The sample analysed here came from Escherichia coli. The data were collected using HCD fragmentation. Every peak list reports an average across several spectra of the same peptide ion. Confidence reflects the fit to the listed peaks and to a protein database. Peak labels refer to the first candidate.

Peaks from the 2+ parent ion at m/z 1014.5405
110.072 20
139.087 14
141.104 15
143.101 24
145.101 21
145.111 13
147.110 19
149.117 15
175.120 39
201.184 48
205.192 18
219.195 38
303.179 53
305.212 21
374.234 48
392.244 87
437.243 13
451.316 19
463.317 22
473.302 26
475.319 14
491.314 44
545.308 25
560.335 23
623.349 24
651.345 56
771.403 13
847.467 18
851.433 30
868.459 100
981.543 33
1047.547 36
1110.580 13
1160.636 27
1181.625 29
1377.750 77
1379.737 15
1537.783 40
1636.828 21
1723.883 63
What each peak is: 175.120 = y1 +R; 303.179 = y2 +Q; 545.308 = y4 +IE; 771.403 = y6 +PE; 868.459 = y7 +P; 981.543 = y8 +L; 1110.580 = y9 +E; 1181.625 = y10 +A; 1377.750 = y12 +PV; 1537.783 = y13 +C(cam); 1636.828 = y14 +V; 392.244 = b1 +(itraq8)-S; 491.314 = b2 +V; 651.345 = b3 +C(cam); 847.467 = b5 +PV; 1047.547 = b7 +AE; 1160.636 = b8 +L; 851.433 = y7-NH3; 473.302 = b2-H2O; 463.317 = a2; 623.349 = a3; 437.243 = internal-ELPP; 305.212 = tag ion
Match: (itraq8)-SVC(cam)PVAELPPEIEQR
Probability: 0.99
Molecular formula: C81[13C]7H146N23[15N]O28S
Intensity explained: 66%
Order not shown by the fragments: P4-V5, P10-E11, I12-E13